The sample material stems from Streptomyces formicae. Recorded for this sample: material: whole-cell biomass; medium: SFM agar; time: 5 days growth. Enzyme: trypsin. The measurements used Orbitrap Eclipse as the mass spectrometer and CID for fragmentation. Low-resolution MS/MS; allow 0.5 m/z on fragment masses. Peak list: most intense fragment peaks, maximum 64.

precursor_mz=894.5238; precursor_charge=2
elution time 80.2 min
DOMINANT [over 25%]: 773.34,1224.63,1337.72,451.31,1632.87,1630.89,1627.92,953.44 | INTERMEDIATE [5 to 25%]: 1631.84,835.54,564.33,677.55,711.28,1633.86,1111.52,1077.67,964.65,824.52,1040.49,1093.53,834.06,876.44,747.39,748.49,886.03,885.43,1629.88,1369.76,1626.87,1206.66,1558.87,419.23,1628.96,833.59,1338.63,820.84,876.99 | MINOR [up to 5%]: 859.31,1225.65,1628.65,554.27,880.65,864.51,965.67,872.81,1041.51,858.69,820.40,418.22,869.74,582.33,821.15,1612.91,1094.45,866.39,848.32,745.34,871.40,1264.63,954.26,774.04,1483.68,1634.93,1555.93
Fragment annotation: 451.31 [y1 +K(+304.21)] | 677.55 [y3 +LL] | 748.49 [y4 +A] | 835.54 [y5 +S] | 418.22 [y5^2] | 964.65 [y6 +E] | 1077.67 [y7 +L] | 1206.66 [y8 +E] | 1369.76 [y9 +Y] | 419.23 [b1 +(+304.21)-N] | 582.33 [b2 +Y] | 711.28 [b3 +E] | 824.52 [b4 +L] | 953.44 [b5 +E] | 1040.49 [b6 +S] | 1111.52 [b7 +A] | 1224.63 [b8 +L] | 1337.72 [b9 +L] | 1093.53 [b7-H2O] | 554.27 [a2] | 564.33 [b2-H2O or y2] | 885.43 [prec-H2O^2] | 954.26 [b5 isotope] | 965.67 [y6 isotope] | 1041.51 [b6 isotope] | 1225.65 [b8 isotope] | 1338.63 [b9 isotope]
Match: (+304.21)-NYELESALLK(+304.21) [confident]
PTMs: a TMTpro tag on the N-terminus and a TMTpro tag on K10
Source protein: UTP--glucose-1-phosphate uridylyltransferase (KY5_3383c, A0A291Q9L7)
Protein's organism: Streptomyces formicae